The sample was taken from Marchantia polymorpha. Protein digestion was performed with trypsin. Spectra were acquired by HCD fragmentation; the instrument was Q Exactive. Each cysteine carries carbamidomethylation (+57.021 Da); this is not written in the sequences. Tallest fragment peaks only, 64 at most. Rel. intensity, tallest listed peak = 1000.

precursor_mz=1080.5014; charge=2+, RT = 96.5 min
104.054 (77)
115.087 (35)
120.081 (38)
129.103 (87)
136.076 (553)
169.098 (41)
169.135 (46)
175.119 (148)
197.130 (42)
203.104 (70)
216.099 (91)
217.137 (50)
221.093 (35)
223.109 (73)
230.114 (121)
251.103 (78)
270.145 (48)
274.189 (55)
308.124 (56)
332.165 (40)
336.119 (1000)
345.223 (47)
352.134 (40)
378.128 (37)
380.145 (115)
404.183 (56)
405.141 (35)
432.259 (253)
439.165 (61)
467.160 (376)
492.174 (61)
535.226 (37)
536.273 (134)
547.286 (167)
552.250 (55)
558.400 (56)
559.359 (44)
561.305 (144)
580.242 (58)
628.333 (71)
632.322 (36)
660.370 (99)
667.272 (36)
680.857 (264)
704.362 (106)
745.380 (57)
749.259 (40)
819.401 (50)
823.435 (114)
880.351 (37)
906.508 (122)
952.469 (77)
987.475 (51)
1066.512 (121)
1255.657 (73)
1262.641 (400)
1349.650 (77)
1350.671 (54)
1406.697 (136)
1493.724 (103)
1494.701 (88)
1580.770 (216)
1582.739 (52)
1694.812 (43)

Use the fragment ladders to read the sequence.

The neutral mass of the precursor (m/z 1080.5014, 2+) is 2158.988 Da.

y ladder (C-terminus first), start = water + proton (19.018):
y1 175.119: +156.101 = R
y2 274.189: +99.070 = V
y3 345.223: +71.034 = A
y4 432.259: +87.036 = S
y5 547.286: +115.027 = D
y6 660.370: +113.084 = L/I
y7 823.435: +163.065 = Y
y8 952.469: +129.034 = E
y9 1066.512: +114.043 = N
y11 1262.641: +196.129 = a gap consistent with P + V
y13 1406.697: +144.056 = a gap consistent with G + S
y14 1493.724: +87.027 = S
y15 1580.770: +87.046 = S
From the final y ion to the full peptide (MH+): 579.23 = a gap, not read here

The b series is read from the N-terminus and starts from a proton (1.007):
b 336.119: +335.112 = a gap, not read here
b 467.160: +131.041 = M
b 580.242: +113.082 = L/I
b 667.272: +87.030 = S

Putting the steps together: <gap 335.112>MLSS<gap 144.056><gap 196.129>NEYLDSAVR. This is not a full sequence. Each L may be isoleucine.

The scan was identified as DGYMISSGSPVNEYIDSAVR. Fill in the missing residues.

335.112 Da is DGY, whose residues add up to 335.112.
144.056 Da is GS, whose residues add up to 144.053.
196.129 Da is PV, whose residues add up to 196.121.
The peptide's calculated mass is 2158.984 Da.

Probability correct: 99%
Labelled peaks:
336.119	b3
136.076	imm Y
1262.641	y11
467.160	b4
432.259	y4
1580.770	y15
547.286	y5
175.119	y1
1406.697	y13
1066.512	y9
823.435	y7
1493.724	y14
660.370	y6
104.054	imm M
1349.650	y12
952.469	y8
439.165	a4
580.242	b5
308.124	a3
552.250	a5
274.189	y2
345.223	y3
169.135	int. PV-CO
197.130	int. PV
352.134	int. GYM
332.165	int. MIS
880.351	b9-H2O
667.272	b6
221.093	int. GY